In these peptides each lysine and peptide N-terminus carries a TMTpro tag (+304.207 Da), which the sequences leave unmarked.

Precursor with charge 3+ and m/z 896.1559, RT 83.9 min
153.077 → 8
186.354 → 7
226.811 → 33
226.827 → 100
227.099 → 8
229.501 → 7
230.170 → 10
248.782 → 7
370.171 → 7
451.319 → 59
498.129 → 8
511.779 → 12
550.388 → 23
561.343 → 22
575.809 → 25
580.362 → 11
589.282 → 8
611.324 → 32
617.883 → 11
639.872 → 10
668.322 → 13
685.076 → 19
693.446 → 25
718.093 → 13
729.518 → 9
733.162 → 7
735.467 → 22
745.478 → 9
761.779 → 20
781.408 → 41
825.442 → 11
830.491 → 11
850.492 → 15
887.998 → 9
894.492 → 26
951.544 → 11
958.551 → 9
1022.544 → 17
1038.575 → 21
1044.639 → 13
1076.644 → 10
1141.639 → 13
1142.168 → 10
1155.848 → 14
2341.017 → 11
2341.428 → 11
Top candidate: EM[+15.9949]SLLQQALTNVSTDGQVK [firm]
PTMs: oxidation on M2
Elemental formula: C102[13C]14H198N26[15N]4O39S
Error: -1.7 ppm
From protein: Putative type 4 fimbrial biogenesis protein PilM (pilM, Q6MMP1)
Residues: 609-627
Measured neutral mass: 2685.446 Da
Residues whose order the peaks leave open: E1-S3, Q7-V12, G16-Q17
Explained peaks: [(451.32, "y1"), (550.39, "y2"), (668.32, "b3"), (735.47, "y4"), (781.41, "b4"), (830.49, "b5-CH4SO"), (850.49, "y5"), (894.49, "b5"), (951.54, "y6"), (958.55, "b6-CH4SO"), (1022.54, "b6"), (1038.58, "y7")]

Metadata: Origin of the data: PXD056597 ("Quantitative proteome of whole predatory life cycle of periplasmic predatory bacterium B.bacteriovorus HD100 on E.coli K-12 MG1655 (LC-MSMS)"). The sample was sourced from Bdellovibrio bacteriovorus HD100. Experimental condition: strain: HD100 and K-12 MG1655; material: cell pellet; genotype: wild type; medium: Ca/HEPES buffer. Proteolytic enzyme: trypsin. Which instrument? Orbitrap Fusion Lumos.